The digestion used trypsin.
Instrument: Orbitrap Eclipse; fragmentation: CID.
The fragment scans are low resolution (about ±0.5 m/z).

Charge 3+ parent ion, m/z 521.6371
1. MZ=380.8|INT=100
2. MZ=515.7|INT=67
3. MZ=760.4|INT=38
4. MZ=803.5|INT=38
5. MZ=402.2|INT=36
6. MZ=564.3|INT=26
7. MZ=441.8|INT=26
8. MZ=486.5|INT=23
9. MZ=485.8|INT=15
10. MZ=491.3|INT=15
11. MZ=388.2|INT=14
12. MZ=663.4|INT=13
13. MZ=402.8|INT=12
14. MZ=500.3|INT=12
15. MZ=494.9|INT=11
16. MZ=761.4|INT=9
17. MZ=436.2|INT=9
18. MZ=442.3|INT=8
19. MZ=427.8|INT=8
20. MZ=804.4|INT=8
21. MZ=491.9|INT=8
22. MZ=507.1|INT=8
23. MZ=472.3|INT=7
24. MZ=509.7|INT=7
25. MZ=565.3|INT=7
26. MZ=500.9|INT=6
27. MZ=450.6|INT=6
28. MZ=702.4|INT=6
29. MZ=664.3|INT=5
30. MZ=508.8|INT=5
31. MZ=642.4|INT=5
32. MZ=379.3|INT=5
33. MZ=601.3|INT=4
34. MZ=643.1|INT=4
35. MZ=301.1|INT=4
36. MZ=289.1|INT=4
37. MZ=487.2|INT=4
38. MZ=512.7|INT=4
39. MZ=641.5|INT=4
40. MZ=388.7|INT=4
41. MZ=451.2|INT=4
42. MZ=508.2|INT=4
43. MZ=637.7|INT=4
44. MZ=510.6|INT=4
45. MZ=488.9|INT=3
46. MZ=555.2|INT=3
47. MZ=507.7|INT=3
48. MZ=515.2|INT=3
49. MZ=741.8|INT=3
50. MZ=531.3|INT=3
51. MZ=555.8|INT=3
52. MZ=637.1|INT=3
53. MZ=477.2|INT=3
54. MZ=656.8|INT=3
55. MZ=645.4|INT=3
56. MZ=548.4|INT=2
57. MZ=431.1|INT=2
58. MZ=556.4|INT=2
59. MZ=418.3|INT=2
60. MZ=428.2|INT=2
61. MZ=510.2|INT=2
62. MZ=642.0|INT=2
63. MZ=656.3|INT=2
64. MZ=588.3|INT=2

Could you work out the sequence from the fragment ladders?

The precursor at m/z 521.6371, charge 3+, has a neutral mass of 1561.889 Da.

In the y series, reading runs from the C-terminus and begins at water plus a proton (19.018):
y 289.1: +270.1 = possibly N + R
y 436.2: +147.1 = F
y 564.3: +128.1 = possibly Q, or A + G
y 663.4: +99.1 = V
y 760.4: +97.0 = P
MH+ minus the last y ion: 802.5 = an unread stretch

The b series goes from the N-terminus, and its starting value is a proton (1.007):
b1 418.3: +417.3 = L/I with the terminal +304.21
b2 531.3: +113.0 = L/I
b3 588.3: +57.0 = G
b4 645.4: +57.1 = G
b5 702.4: +57.0 = G
b6 803.5: +101.1 = T

Partial sequence: [+304.2071]-LLGGGTPV[128.1]F[270.1]. Read L as L or I.

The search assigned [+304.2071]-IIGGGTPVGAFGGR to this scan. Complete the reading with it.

GA accounts for the 128.1 gap (calc. 128.059).
GGR accounts for the 270.1 gap (calc. 270.144).
The whole peptide comes to 1561.890 Da, against 1561.889 measured.

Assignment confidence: secure, 99%
Fragment annotation:
- 289.1: y3
- 380.8: y8++
- 402.2: b6++
- 418.3: b1
- 436.2: y4
- 441.8: b7-H2O++
- 491.3: b8-H2O++
- 500.3: b8++
- 515.7: parent-H2O+++
- 531.3: b2
- 564.3: y6
- 565.3: y6 M+1
- 588.3: b3
- 645.4: b4
- 663.4: y7
- 664.3: y7 M+1
- 702.4: b5
- 760.4: y8
- 761.4: y8 M+1
- 803.5: b6
- 804.4: b6 M+1